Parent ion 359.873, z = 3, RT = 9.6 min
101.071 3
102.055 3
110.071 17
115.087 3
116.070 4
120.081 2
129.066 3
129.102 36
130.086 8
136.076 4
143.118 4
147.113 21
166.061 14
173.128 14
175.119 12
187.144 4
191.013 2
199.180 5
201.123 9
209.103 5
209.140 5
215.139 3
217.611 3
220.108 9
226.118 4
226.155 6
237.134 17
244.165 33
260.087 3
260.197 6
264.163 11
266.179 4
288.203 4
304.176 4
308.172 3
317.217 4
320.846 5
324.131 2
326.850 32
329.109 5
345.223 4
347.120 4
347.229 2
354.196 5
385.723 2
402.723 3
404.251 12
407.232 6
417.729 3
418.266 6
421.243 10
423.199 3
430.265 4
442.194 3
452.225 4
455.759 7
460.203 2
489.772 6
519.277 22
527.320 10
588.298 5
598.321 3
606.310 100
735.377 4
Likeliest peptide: VHADKPSVPK
Confidence in the match: 99%
Modifications: none
Molecular formula: C48H80N14O14
Bond coverage: 9 of 9
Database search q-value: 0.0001
Residues whose order the peaks leave open: none
Assigned peaks:
101.071 3 unknown
102.055 3 unknown
110.071 17 immonium H
115.087 3 unknown
116.070 4 unknown
120.081 2 unknown
129.066 3 unknown
129.102 36 y1-H2O+
130.086 8 y1-NH3+
136.076 4 unknown
143.118 4 unknown
147.113 21 y1+
166.061 14 unknown
173.128 14 unknown
175.119 12 unknown
187.144 4 unknown
191.013 2 unknown
199.180 5 unknown
201.123 9 unknown
209.103 5 unknown
209.140 5 a2+
215.139 3 unknown
217.611 3 unknown
220.108 9 unknown
226.118 4 unknown
226.155 6 y2-H2O+
237.134 17 b2+
244.165 33 y2+
260.087 3 unknown
260.197 6 unknown
264.163 11 y5++
266.179 4 unknown
288.203 4 unknown
304.176 4 unknown
308.172 3 b3+
317.217 4 unknown
320.846 5 unknown
324.131 2 int HAD
326.850 32 y9+++
329.109 5 unknown
345.223 4 unknown
347.120 4 unknown
347.229 2 unknown
354.196 5 p-NH3+++
385.723 2 y7++
402.723 3 unknown
404.251 12 unknown
407.232 6 unknown
417.729 3 b8++
418.266 6 unknown
421.243 10 y8++
423.199 3 b4+
430.265 4 y4+
442.194 3 unknown
452.225 4 int HADK
455.759 7 unknown
460.203 2 unknown
489.772 6 y9++
519.277 22 unknown
527.320 10 y5+
588.298 5 unknown
598.321 3 unknown
606.310 100 unknown
735.377 4 b7+

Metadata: Protein digestion was performed with trypsin. Measured on Orbitrap Exploris 480 (HCD).